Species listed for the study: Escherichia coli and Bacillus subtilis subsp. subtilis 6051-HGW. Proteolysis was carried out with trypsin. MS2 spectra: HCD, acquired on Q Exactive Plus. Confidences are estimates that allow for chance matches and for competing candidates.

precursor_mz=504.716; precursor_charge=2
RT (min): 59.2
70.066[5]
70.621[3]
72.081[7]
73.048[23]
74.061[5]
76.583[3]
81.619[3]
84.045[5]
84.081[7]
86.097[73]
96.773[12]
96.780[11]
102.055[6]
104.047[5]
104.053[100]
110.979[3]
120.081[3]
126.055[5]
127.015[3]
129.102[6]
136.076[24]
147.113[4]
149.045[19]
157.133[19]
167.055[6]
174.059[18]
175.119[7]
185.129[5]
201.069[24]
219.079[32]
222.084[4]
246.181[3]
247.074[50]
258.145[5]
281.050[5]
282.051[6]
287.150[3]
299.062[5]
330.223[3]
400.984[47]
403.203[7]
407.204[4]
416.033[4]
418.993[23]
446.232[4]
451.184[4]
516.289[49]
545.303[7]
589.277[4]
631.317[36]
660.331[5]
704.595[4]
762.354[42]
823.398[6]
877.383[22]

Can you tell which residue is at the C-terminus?
R (arginine).

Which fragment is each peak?
175.119  y_1 +R
403.203  y_3 +NN
516.289  y_4 +L
631.317  y_5 +D
762.354  y_6 +M
877.383  y_7 +D
247.074  b_2 +MD
219.079  a_2
86.097  L/I immonium
104.053  M immonium

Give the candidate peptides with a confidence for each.
  MDMDLNNR | 99%